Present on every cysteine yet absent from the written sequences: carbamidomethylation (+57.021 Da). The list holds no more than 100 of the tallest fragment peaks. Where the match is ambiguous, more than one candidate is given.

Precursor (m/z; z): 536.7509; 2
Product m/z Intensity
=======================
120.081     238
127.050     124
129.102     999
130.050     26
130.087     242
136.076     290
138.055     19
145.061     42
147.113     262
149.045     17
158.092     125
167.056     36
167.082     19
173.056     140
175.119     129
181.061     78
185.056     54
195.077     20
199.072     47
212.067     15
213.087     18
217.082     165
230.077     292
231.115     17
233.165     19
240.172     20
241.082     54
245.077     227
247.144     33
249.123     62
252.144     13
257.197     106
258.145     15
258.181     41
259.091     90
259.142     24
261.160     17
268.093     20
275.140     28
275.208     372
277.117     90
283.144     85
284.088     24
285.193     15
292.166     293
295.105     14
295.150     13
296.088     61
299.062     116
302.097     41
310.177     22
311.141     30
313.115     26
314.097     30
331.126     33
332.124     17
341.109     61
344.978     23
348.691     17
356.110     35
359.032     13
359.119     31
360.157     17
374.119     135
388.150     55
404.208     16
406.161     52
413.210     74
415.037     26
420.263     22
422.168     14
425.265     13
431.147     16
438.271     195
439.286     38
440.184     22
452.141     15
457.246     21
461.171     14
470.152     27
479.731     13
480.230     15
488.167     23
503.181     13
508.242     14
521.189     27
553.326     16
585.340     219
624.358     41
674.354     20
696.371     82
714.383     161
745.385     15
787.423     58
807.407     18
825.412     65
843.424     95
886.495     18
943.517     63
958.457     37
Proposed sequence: GGDEEFYKK (confident)
Theoretical neutral mass: 1071.4873 Da
Mass error: -0.0 ppm
Backbone bonds with an ion: 8 of 8
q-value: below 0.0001
Observed mass: 1071.487 Da
Peak labels: 120.081 imm F | 129.102 y1-H2O | 130.087 y1-NH3 | 136.076 imm Y | 147.113 y1 | 212.067 b3-H2O | 230.077 b3 | 257.197 y2-H2O | 258.181 y2-NH3 | 275.208 y2 | 284.088 int GDE-H2O | 302.097 int GDE | 331.126 a4 | 341.109 b4-H2O | 348.691 y5-H2O²⁺ | 356.110 int DEE-H2O | 359.119 b4 | 374.119 int DEE | 388.150 int EEF-H2O | 406.161 int EEF | 413.210 y6-H2O²⁺ | 420.263 y3-H2O | 422.168 int EFY-H2O | 438.271 y3 | 440.184 int EFY | 470.152 b5-H2O | 479.731 y7²⁺ | 480.230 y7²⁺ iso1 | 488.167 b5 | 508.242 y8²⁺ | 521.189 int DEEF | 585.340 y4 | 696.371 y5-H2O | 714.383 y5 | 825.412 y6-H2O | 843.424 y6 | 958.457 y7

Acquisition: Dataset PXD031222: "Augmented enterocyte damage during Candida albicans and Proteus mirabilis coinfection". Organisms in this study: Candida albicans and Proteus mirabilis HI4320. Proteins were subjected to digestion with trypsin. The experiment used Q Exactive HF as its mass spectrometer.